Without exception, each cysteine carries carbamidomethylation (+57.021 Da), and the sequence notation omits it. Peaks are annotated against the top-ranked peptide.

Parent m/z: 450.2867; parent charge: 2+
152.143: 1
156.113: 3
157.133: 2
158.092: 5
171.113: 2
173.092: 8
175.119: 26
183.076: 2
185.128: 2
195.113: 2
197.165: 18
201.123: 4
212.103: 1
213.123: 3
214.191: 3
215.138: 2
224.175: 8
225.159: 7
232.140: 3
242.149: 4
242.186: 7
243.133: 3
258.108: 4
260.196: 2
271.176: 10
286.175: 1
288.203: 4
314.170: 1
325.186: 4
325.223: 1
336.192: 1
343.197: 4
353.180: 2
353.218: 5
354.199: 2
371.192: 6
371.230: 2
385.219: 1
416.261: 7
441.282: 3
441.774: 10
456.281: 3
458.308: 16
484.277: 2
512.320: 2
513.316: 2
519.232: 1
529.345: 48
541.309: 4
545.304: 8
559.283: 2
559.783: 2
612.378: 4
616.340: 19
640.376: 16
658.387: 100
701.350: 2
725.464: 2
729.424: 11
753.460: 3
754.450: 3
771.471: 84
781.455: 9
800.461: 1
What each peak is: y1+ +R at 175.119 | y2+ +L at 288.203 | y4+ +GI at 458.308 | y5+ +A at 529.345 | y6+ +E at 658.387 | y7+ +L at 771.471 | b2+ +KL at 242.186 | b3+ +E at 371.230 | y1-NH3+ at 158.092 | y2-NH3+ at 271.176 | y5-NH3+ at 512.320 | y6-H2O+ at 640.376 | y7-H2O+ at 753.460 | y7-NH3+ at 754.450 | b2-H2O+ at 224.175 | b2-NH3+ at 225.159 | b3-H2O+ at 353.218 | b3-NH3+ at 354.199 | b4-NH3++ at 213.123 | a2+ at 214.191 | prec-H2O++ at 441.282 | prec-NH3++ at 441.774 | internal GI at 171.113 | internal LE-CO at 215.138 | internal AGI at 242.149 | internal LE at 243.133 | internal EAG at 258.108 | internal LEA at 314.170 | internal LEAG at 371.192
Call: KLEAGILR
Posterior probability: 99%
Alternatives: none in contention
Mods: none
Theoretical neutral mass: 898.5600 Da
Bonds covered: 6 of 7
From protein: Polyribonucleotide nucleotidyltransferase (pnp, Q5LN23)
Residues: 302-309
Observed mass: 898.559 Da
Residues whose order the peaks leave open: G5-I6

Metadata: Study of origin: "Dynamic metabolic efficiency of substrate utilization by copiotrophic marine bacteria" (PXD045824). The study covers Alteromonas macleodii and Ruegeria pomeroyi DSS-3. Digestion protease: trypsin. Data acquired on Orbitrap Fusion.